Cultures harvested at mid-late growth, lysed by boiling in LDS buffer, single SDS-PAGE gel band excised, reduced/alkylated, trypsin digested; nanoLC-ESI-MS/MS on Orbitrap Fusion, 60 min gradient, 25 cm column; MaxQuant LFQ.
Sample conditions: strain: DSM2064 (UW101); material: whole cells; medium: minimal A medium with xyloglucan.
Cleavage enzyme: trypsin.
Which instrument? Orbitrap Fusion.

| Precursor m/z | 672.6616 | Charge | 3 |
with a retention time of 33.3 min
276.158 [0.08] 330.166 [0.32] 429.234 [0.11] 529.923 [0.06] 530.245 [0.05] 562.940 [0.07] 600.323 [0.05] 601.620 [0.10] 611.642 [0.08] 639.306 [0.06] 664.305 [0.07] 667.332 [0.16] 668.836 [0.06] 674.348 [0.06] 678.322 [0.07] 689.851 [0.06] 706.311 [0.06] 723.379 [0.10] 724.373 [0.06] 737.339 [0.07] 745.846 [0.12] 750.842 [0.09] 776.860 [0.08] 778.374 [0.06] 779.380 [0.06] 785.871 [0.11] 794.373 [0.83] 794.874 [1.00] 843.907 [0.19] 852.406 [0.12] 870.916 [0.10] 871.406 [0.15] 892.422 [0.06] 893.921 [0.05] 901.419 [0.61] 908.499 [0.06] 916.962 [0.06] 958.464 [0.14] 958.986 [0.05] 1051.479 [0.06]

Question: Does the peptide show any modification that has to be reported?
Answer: No.

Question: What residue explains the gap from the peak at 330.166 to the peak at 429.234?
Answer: Gap of 99.068 observed, consistent with residue mass 99.068 for valine (V).

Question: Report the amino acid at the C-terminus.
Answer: K = lysine.

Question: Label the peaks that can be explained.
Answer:
- 276.158: y2+
- 330.166: b3+
- 429.234: b4+
- 562.940: y14+++
- 737.339: y12-NH3++
- 745.846: y12++
- 778.374: b7+
- 785.871: y13-NH3++
- 794.373: y13++
- 794.874: y13++ isotope
- 843.907: y14++
- 852.406: y7+
- 870.916: b15++
- 892.422: y15-H2O++
- 901.419: y15++
- 1051.479: b9+

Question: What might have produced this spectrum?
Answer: TLDVPHDWSIEGKFDEK (99%)